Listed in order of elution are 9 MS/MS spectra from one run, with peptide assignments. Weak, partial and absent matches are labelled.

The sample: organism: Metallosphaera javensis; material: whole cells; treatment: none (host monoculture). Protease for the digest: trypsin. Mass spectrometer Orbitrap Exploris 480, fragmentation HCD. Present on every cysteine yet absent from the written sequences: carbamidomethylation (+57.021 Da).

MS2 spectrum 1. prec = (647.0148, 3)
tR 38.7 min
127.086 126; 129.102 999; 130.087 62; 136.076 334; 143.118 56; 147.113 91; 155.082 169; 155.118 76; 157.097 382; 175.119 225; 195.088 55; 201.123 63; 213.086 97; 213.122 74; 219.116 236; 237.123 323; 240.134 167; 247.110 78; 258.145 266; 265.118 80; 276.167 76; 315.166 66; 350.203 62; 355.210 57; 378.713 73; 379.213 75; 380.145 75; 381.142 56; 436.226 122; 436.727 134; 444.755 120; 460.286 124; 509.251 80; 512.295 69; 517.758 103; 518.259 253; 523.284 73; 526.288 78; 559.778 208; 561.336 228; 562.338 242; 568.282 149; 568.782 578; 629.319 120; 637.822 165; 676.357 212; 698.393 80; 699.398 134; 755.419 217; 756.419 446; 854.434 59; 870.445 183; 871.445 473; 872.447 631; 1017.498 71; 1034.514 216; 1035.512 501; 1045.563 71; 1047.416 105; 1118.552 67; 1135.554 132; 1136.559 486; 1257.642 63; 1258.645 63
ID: not identified

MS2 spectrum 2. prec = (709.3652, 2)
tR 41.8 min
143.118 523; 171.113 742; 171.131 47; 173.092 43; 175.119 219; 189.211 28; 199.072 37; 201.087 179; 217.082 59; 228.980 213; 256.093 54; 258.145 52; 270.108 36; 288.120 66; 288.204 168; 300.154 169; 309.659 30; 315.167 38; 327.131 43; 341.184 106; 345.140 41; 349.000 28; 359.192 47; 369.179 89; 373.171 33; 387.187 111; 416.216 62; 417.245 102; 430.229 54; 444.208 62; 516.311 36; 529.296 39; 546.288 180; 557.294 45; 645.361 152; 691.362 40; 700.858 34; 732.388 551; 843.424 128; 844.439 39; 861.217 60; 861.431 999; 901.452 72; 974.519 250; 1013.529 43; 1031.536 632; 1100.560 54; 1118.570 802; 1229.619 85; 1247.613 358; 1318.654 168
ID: VAESGIESAE[+14.0157]E[+14.0157]IR
Chance of being right: 85%
Mods: methylation on E10 and methylation on E11
Monoisotopic mass: 1416.7096 Da
Matched intensity: 84%
Bond coverage: 10 of 12
Identified fragments:
mz,ion
861.43,y7+
1118.57,y10+
171.11,b2+
1031.54,y9+
732.39,y6+
143.12,a2+
1247.61,y11+
974.52,y8+
175.12,y1+
201.09,internal AE
300.15,b3+
288.20,y2+
1318.65,y12+
645.36,y5+
843.42,y7-H2O+
387.19,b4+
369.18,b4-H2O+
288.12,internal AES
444.21,b5+
416.22,a5+
217.08,internal ES
1100.56,y10-H2O+
258.15,internal SGI
359.19,a4+
557.29,b6+
1013.53,y9-H2O+
173.09,internal AE-CO
345.14,internal AESG
529.30,a6+
199.07,internal ES-H2O
270.11,internal AES-H2O

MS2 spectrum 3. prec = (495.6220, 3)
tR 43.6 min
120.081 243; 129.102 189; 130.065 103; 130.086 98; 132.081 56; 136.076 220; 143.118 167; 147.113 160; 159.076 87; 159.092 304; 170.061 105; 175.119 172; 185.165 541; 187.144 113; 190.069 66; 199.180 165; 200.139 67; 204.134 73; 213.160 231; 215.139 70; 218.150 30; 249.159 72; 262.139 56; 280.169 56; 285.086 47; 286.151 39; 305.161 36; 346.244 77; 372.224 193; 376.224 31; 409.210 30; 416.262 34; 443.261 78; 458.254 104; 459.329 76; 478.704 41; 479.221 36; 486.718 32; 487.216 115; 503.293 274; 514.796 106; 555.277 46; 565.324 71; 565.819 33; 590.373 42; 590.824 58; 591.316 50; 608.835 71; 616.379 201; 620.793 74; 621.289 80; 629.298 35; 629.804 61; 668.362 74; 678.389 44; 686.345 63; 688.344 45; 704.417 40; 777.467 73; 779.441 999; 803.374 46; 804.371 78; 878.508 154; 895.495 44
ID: DAPK[+14.0157]ELLNMIGK[+14.0157]K
Chance of being right: 20%
Not ruled out: D[+14.0157]APKELLNMIGK[+14.0157]K 10%; DAPKE[+14.0157]LLNMIGK[+14.0157]K 5%
The doubt is over which residue is modified.
Identified fragments for the leading candidate:
mz,ion
129.10,y1-H2O+
147.11,y1+
130.09,y1-NH3+
159.08,a2+
346.24,y3+
459.33,y4+
668.36,b6+
555.28,b5+
895.50,b8+
590.37,y5+
704.42,y6+
409.21,b4-NH3+

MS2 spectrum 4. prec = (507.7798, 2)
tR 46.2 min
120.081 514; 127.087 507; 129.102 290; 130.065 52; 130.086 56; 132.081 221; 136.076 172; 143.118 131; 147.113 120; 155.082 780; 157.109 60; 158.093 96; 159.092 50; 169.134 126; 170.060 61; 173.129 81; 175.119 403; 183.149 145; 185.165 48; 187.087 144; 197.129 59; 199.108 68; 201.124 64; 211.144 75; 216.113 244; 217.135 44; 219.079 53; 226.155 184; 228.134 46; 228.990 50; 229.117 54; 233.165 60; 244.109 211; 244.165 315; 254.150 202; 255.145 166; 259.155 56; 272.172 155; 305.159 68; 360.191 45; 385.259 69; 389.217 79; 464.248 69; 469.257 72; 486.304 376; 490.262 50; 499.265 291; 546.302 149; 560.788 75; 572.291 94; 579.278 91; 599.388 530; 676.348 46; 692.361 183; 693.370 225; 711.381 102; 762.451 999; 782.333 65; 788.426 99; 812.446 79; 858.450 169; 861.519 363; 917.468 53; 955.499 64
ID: none found

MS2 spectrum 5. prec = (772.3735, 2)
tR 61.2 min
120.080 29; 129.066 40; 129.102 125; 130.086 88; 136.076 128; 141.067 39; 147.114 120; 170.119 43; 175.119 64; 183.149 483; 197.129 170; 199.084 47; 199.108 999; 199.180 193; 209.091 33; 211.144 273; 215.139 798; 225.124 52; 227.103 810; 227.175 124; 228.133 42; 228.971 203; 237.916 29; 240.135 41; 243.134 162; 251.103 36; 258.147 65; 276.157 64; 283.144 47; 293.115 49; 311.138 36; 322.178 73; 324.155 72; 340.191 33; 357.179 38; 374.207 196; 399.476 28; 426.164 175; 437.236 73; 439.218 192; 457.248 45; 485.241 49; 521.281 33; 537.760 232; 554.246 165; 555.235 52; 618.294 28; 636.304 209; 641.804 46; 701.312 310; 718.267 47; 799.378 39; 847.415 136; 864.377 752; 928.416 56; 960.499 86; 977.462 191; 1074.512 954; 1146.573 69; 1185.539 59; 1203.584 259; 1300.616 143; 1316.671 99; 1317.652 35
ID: ELPEPIYFDYEK via the M+1 peak
Chance of being right: 99%
Mods: none
Monoisotopic mass: 1541.7290 Da
Matched intensity: 78%
Bond coverage: 10 of 11
Identified fragments:
mz,ion
199.11,internal PE-CO
1074.51,y8+
227.10,internal PE
215.14,a2+
864.38,y6+
183.15,internal LP-CO
701.31,y5+
211.14,internal LP
537.76,y8++
636.30,internal PIYFD
374.21,internal PIY
439.22,y3+
977.46,y7+
426.16,internal YFD
554.25,y4+
243.13,b2+
1300.62,y10+
136.08,imm. Y
129.10,y1-H2O+
147.11,y1+
130.09,y1-NH3+
322.18,b3-H2O+
324.16,internal PEP
258.15,y2-H2O+
276.16,y2+
1185.54,y9-H2O+
225.12,b2-H2O+
293.12,internal YE
283.14,internal YF-CO
641.80,y10-H2O++
311.14,internal YF
209.09,internal PE-H2O
340.19,b3+
120.08,imm. F

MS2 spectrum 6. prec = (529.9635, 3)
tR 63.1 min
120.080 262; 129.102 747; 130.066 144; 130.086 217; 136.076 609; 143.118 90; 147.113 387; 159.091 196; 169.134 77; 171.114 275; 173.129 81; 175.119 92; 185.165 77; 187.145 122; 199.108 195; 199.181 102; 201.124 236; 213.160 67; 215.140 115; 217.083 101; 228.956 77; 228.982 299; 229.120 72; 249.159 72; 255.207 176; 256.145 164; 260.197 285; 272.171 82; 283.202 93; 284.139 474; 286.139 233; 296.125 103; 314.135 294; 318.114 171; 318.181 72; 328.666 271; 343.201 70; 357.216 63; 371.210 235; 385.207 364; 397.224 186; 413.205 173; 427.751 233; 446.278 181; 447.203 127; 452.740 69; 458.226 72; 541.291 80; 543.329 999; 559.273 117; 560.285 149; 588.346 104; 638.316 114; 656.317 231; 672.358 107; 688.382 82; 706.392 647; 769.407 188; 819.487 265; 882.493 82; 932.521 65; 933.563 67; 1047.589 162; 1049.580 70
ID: PTDVKDIIYPWLK
Chance of being right: 99%
Mods: none
Monoisotopic mass: 1586.8708 Da
Matched intensity: 73%
Bond coverage: 11 of 12
Identified fragments:
mz,ion
543.33,y4+
129.10,y1-H2O+
706.39,y5+
136.08,imm. Y
284.14,internal PW
147.11,y1+
385.21,b7++
314.14,b3+
260.20,y2+
171.11,a2+
328.67,b6++
819.49,y6+
201.12,internal DI-CO
286.14,a3+
656.32,b6+
130.09,y1-NH3+
159.09,imm. W
199.11,b2+
769.41,b7+
397.22,internal PWL
446.28,y3+
413.21,b4+
256.15,internal PW-CO
1047.59,y8+
560.29,internal IYPW
447.20,internal YPW
638.32,b6-H2O+
588.35,y9++
296.13,b3-H2O+
217.08,internal TD
882.49,b8+
272.17,y4++
541.29,b5+
229.12,internal DI
458.23,internal DVKD
357.22,internal KDI

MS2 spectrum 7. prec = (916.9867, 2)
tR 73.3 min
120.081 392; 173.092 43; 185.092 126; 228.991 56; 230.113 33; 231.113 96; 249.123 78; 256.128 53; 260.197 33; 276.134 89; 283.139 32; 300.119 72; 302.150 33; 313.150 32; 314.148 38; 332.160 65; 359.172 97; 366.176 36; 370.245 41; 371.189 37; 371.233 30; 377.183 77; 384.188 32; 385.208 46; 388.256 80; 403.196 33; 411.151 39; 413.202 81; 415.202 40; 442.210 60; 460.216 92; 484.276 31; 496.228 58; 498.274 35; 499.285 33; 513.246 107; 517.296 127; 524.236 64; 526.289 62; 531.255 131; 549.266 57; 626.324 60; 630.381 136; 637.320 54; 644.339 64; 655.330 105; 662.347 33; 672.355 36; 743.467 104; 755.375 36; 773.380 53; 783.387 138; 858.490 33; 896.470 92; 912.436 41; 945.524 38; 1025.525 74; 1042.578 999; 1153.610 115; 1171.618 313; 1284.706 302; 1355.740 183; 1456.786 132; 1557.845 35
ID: no reliable match

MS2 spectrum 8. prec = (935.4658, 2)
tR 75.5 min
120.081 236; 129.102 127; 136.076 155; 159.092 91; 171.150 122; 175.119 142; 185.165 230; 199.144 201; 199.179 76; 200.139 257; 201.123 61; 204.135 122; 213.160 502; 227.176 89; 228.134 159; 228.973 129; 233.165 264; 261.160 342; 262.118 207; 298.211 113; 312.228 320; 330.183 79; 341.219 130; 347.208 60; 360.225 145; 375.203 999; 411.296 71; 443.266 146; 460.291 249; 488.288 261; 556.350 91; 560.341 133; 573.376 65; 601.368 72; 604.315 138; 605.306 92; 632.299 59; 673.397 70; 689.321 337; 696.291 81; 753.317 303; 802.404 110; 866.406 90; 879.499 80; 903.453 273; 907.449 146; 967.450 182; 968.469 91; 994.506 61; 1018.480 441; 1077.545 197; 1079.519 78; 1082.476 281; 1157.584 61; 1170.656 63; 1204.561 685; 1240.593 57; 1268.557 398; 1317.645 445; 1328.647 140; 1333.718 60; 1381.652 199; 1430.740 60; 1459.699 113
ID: LFNILWDTIGSETGM[+15.9949]R via the M+1 peak
Chance of being right: 99%
Mods: oxidation on M15
Monoisotopic mass: 1867.9138 Da
Matched intensity: 57%
Bond coverage: 10 of 15
Identified fragments:
mz,ion
375.20,b3+
1204.56,y11-CH4SO+
1317.65,y12-CH4SO+
1018.48,y10-CH4SO+
1268.56,y11+
261.16,b2+
689.32,y7-CH4SO+
753.32,y7+
1082.48,y10+
903.45,y9-CH4SO+
233.17,a2+
488.29,b4+
460.29,a4+
120.08,imm. F
1381.65,y12+
967.45,y9+
175.12,y1+
341.22,internal NIL
802.40,y8-CH4SO+
159.09,imm. W
866.41,y8+
696.29,y6+
601.37,b5+
573.38,a5+
347.21,a3+
632.30,y6-CH4SO+

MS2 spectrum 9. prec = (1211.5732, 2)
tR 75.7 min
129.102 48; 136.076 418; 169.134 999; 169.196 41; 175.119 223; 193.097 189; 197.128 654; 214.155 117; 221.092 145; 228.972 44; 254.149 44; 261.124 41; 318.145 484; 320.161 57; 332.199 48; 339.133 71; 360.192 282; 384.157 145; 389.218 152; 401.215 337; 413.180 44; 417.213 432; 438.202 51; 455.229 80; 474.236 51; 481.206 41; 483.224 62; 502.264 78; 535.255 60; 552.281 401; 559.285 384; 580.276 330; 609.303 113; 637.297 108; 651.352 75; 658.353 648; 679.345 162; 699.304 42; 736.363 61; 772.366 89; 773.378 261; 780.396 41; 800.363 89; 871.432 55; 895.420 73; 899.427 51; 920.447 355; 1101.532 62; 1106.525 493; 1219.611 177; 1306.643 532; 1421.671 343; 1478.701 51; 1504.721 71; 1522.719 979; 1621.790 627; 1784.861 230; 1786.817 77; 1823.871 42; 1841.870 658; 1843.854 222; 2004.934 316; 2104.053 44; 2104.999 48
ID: GYPVYGYVTDSLWFDVGTPER via the M+1 peak
Chance of being right: 99%
Mods: none
Monoisotopic mass: 2420.1325 Da
Matched intensity: 89%
Bond coverage: 18 of 20
Identified fragments:
mz,ion
169.13,internal PV-CO
1522.72,y13+
1841.87,y16+
197.13,internal PV
658.35,y6+
1621.79,y14+
1306.64,y11+
1106.53,y9+
318.15,b3+
417.21,b4+
136.08,imm. Y
552.28,a5+
559.29,y5+
920.45,y8+
1421.67,y12+
401.22,y3+
580.28,b5+
2004.93,y17+
360.19,internal YPV
773.38,y7+
1784.86,y15+
175.12,y1+
193.10,a2+
1219.61,y10+
679.35,internal PVYGYV
389.22,a4+
384.16,internal YGY
221.09,b2+
609.30,a6+
637.30,b6+
800.36,b7+
772.37,a7+
502.26,y4+
1504.72,y13-H2O+
483.22,internal VYGY
320.16,internal VYG
871.43,a8+
899.43,b8+
1823.87,y16-H2O+
261.12,internal YP